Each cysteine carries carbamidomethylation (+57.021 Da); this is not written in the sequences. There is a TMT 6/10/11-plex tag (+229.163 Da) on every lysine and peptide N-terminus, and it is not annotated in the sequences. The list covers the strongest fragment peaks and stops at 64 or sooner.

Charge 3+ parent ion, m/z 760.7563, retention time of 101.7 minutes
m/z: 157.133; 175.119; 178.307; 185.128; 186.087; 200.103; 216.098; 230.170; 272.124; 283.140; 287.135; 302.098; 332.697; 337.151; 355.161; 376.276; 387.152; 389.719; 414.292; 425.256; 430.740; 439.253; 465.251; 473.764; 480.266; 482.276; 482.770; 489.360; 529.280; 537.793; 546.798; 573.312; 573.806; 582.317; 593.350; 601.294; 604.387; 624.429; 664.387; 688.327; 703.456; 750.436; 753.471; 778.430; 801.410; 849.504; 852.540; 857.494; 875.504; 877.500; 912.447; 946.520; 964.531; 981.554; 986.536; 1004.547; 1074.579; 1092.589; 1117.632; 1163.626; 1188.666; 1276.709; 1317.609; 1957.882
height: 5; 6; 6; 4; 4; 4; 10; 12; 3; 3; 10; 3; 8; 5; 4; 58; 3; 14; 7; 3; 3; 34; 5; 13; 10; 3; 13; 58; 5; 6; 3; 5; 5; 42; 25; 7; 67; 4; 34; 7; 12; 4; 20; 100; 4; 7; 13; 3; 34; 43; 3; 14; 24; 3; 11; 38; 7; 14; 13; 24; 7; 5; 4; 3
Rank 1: SYLANVSQAIEDGVDIK
Confidence in the match: confident, 99%
Other candidates: nothing close
PTMs: only the fixed ones; Theoretical neutral mass: 2279.2415 Da; Intensity explained: 72%; Cleavages seen: 14 of 16; Order not fixed by the main ion series: S1-Y2, D12-G13
Assignments: int LA-CO at 157.133; int LA at 185.128; int AN at 186.087; int QA at 200.103; int SQ at 216.098; whole tag at 230.170; int DGV at 272.124; int SQA at 287.135; int EDG at 302.098; y1 at 376.276; int DGVD at 387.152; b2 at 480.266; y2 at 489.360; b3 at 593.350; y3 at 604.387; b4 at 664.387; y4 at 703.456; a5 at 750.436; b5 at 778.430; a6 at 849.504; y6-H2O at 857.494; y6 at 875.504; b6 at 877.500; b7-H2O at 946.520; b7 at 964.531; y7-H2O at 986.536; y7 at 1004.547; b8-H2O at 1074.579; b8 at 1092.589; y8 at 1117.632; b9 at 1163.626; y9 at 1188.666; b10 at 1276.709

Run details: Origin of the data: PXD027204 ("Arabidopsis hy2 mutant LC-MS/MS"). The analysed material came from Arabidopsis thaliana. Sample details: strain: Col-4; material: seedlings; genotype: wild type; medium: half-strength Murashige and Skoog, 1% sucrose, agar; fraction: 5. Proteins were proteolysed with trypsin. Peptides were fragmented with HCD and the spectra were recorded on Orbitrap Fusion Lumos.